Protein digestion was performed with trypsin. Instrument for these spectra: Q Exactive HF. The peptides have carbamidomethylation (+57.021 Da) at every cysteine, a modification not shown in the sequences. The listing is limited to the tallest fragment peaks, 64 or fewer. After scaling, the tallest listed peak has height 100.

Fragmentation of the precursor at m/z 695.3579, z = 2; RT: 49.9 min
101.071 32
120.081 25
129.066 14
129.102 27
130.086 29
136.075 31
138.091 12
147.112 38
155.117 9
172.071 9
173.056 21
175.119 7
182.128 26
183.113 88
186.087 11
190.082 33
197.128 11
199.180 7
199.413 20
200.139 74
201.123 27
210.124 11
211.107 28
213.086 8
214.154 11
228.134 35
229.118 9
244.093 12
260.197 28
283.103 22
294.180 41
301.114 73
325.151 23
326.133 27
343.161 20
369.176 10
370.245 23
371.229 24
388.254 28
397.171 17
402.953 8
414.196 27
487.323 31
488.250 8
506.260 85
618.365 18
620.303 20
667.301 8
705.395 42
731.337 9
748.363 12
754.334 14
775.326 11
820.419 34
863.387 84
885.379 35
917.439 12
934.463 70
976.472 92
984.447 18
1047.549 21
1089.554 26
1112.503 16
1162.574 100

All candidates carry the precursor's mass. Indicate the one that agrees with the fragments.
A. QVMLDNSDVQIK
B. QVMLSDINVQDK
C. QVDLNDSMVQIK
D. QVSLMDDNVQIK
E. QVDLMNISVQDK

Candidate C, QVDLNDSMVQIK.

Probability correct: 0.99
Assignments: 101.071 = a1; 129.102 = y1-H2O; 130.086 = y1-NH3; 147.112 = y1; 200.139 = a2; 201.123 = internal DL-CO; 210.124 = b2-H2O; 211.107 = b2-NH3; 228.134 = b2; 229.118 = internal DL; 260.197 = y2; 325.151 = b3-H2O; 326.133 = b3-NH3; 343.161 = b3; 370.245 = y3-H2O; 371.229 = y3-NH3; 388.254 = y3; 487.323 = y4; 618.365 = y5; 667.301 = b6-H2O; 705.395 = y6; 754.334 = b7-H2O; 820.419 = y7; 885.379 = b8-H2O; 917.439 = y8-NH3; 934.463 = y8; 984.447 = b9-H2O; 1047.549 = y9; 1112.503 = b10-H2O; 1162.574 = y10